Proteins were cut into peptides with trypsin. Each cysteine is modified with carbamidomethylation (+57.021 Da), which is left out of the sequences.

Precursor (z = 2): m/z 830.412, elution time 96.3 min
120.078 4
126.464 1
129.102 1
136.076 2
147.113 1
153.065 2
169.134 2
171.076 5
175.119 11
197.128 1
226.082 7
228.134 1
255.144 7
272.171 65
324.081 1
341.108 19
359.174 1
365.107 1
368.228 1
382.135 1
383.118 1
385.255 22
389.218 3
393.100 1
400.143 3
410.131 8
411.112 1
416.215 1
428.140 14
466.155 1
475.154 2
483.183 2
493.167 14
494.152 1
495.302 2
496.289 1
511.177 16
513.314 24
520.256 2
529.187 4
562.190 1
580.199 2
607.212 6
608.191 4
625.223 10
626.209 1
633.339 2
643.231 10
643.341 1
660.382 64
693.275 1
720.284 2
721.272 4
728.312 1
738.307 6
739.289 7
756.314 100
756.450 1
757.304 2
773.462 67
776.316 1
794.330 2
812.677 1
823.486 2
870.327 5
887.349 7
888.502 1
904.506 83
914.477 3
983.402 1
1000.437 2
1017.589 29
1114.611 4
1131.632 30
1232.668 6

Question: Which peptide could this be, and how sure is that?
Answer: [-17.0265]-QNDSTNLMLFQIPR
Estimated confidence: very strong, 99%

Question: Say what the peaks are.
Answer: 120.078 immonium F, 175.119 y1, 226.082 b2, 228.134 int. NL, 255.144 y2-NH3, 272.171 y2, 324.081 b3-NH3, 341.108 b3, 359.174 int. NLM, 368.228 y3-NH3, 385.255 y3, 389.218 int. LFQ, 400.143 a4, 410.131 b4-H2O, 411.112 b4-NH3, 416.215 int. STNL, 428.140 b4, 495.302 y4-H2O, 496.289 y4-NH3, 511.177 b5-H2O, 513.314 y4, 520.256 int. MLFQ, 529.187 b5, 625.223 b6-H2O, 626.209 b6-NH3, 643.231 b6, 660.382 y5, 738.307 b7-H2O, 739.289 b7-NH3, 756.314 b7, 773.462 y6, 870.327 b8-NH3, 887.349 b8, 904.506 y7, 1000.437 b9, 1017.589 y8, 1114.611 y9-NH3, 1131.632 y9, 1232.668 y10

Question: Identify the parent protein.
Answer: Fumarylacetoacetase-like C-terminal domain-containing protein (SMACR_02997, A0A8S8ZZJ4), residues 162 to 175.

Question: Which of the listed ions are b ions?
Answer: b2, b3, b4, b5, b6, b7, b8 and b9.